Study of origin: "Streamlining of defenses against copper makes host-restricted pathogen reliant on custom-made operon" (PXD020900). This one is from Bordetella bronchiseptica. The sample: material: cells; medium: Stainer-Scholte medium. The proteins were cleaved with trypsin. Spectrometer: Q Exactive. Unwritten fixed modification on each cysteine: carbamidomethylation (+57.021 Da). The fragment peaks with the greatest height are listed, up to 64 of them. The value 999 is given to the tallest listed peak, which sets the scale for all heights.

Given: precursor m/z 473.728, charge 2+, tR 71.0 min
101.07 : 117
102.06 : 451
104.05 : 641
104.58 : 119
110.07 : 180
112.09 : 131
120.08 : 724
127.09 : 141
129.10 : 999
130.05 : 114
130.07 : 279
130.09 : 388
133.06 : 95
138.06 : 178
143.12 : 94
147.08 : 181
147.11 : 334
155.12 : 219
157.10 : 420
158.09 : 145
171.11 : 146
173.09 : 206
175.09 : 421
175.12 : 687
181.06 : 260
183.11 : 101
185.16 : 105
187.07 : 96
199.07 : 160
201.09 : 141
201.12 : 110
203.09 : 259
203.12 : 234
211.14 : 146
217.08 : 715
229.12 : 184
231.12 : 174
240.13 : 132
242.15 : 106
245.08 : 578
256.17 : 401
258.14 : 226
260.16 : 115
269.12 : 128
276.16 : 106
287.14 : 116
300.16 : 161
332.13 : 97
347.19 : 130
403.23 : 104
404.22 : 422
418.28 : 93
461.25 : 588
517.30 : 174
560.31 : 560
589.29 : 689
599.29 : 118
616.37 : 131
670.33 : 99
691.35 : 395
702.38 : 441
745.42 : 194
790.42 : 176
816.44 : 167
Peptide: DEIDAVER, good
Elemental formula: C38H63N11O17; Calculated monoisotopic mass: 945.4403 Da; Matched intensity: 25%; Bonds covered: 4 of 7; Protein: Linocin-M18 (lin, A0ABR4RFD5); Residues: 87-94; Order not shown by the fragments: D1-E2, D4-A5, V6-E7
Fragment matches: 175.12 y1; 403.23 y3; 589.29 y5; 702.38 y6; 245.08 b2; 158.09 y1-NH3; 287.14 y2-NH3; 217.08 a2; 300.16 int. IDA; 102.06 immonium E; 112.09 immonium R-NH3
Likely interfering peptide: MAEVLGAEK [z=2] - 147.11 y1; 203.09 b2; 276.16 y2; 332.13 b3; 347.19 y3; 404.22 y4; 517.30 y5; 616.37 y6; 816.44 y8